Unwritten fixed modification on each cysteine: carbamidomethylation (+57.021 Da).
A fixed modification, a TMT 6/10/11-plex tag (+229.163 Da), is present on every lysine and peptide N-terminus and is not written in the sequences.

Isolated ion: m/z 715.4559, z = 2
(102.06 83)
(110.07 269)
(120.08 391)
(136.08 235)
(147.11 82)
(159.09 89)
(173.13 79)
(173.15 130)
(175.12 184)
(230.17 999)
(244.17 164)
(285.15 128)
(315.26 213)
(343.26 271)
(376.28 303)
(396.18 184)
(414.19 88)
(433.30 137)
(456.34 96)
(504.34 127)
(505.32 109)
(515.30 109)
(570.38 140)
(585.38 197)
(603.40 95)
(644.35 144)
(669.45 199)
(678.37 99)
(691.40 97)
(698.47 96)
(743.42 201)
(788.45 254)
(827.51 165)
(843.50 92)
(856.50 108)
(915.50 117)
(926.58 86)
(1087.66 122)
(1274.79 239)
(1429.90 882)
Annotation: {"376.28": "y1+", "433.30": "y2+", "504.34": "y3+", "603.40": "y4+", "1087.66": "y8+", "343.26": "b1+", "456.34": "b2+", "585.38": "b3+", "698.47": "b4+", "827.51": "b5+", "926.58": "b6+", "315.26": "a1+", "1429.90": "precursor+", "102.06": "imm(E)", "230.17": "tag ion"}
Possible sequences:
1) ILELEVAGK [almost certain, 99%]
Theoretical neutral mass: 1428.8958 Da
Mass error: +1.0 ppm
Explained intensity: 50%
Bonds covered: 8 of 8
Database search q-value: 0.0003
Precursor neutral mass: 1428.897 Da
Specificity: one end was not made by the enzyme

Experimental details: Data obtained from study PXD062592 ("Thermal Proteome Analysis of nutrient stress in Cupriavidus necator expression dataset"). Derived from Cupriavidus necator H16. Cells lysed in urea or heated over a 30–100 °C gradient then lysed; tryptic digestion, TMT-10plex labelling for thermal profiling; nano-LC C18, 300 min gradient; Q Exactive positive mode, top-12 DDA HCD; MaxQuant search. Sample conditions: strain: H16; material: cells. The digest was prepared with trypsin. Spectra were acquired on Q Exactive. The peak lists were processed by MaxQuant, which moves fragments of known charge to their 1+ m/z.